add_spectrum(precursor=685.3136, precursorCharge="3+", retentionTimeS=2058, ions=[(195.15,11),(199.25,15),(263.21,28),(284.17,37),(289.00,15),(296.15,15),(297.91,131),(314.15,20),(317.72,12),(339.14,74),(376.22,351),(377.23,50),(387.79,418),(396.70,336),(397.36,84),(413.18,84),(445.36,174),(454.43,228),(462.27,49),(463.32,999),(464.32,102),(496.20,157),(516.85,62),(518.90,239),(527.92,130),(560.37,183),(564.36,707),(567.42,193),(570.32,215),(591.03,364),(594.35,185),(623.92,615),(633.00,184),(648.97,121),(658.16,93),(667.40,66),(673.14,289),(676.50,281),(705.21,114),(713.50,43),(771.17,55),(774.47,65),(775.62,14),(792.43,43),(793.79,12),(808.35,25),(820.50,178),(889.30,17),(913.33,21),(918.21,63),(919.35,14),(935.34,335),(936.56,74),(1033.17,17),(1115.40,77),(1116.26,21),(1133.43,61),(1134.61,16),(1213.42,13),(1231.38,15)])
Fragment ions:
mz,ion
376.22,y1+
377.23,y1+ M+1
387.79,b7-H2O++
396.70,b7++
445.36,y9+++
462.27,b8++
518.90,b9++
567.42,b10++
570.32,y12+++
667.40,y9++
1115.40,b10-H2O+
1116.26,b10-H2O+ M+1
1133.43,b10+
1134.61,b10+ M+1
Best match: (ac)-MGDEMDAMIPEREMK(tmt)
Assignment confidence: strong, 90%
Mods: acetylation on the N-terminus and a TMT 6/10/11-plex tag on K15
Mass error: -0.1 ppm
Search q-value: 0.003
Protein match: Nuclear pore complex protein Nup214 (NUP214, P35658)
Position in protein: 1-15
Species: Homo sapiens
Observed mass: 2052.919 Da

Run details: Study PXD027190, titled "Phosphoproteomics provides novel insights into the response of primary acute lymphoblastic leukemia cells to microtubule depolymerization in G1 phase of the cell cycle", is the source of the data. The material is from Homo sapiens. Sample details: strain: ALL-5 primary acute lymphoblastic leukemia cells; material: cells (G1 phase, elutriated); health: acute lymphoblastic leukemia; medium: Iscove's Modified Dulbecco's Medium with supplements; extract: phosphopeptide enriched (TiO2 and Fe-NTA). Protein digestion was performed with trypsin. The instrument used was Orbitrap Fusion Lumos. Fragment m/z values are accurate only to about 0.5.